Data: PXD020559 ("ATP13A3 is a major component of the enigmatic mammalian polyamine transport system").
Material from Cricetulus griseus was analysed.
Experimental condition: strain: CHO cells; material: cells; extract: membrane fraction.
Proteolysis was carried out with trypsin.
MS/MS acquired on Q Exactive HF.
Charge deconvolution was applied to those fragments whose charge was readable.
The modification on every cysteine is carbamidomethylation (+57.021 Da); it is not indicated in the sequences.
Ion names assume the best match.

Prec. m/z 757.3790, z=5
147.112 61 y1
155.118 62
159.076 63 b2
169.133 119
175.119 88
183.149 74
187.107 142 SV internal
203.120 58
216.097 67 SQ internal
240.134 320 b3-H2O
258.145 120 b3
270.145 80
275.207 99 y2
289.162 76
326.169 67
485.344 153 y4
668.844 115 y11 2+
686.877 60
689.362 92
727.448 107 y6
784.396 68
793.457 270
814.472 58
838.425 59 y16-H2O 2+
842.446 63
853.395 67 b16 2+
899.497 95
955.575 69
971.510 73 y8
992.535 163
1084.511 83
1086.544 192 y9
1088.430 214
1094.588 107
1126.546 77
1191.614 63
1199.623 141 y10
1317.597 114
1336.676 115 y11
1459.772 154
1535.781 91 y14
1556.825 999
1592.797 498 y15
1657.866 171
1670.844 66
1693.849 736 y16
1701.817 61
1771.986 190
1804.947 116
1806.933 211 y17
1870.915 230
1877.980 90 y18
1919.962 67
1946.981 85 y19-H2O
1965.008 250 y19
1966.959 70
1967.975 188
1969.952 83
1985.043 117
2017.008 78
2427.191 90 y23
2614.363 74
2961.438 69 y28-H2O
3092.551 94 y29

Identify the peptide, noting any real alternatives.
ASVMSSQLNSLTHFSDISALTGGAAHLDEDQNPIKK, near certain

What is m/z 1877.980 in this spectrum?
The peak at m/z 1877.980 is assigned to y18, which represents the last 18 residues (ALTGGAAHLDEDQNPIKK), charge 1+.

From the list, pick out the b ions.
b2, b3 and b16.

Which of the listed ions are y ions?
y1, y2, y4, y6, y8, y9, y10, y11, y14, y15, y16, y17, y18, y19, y23 and y29.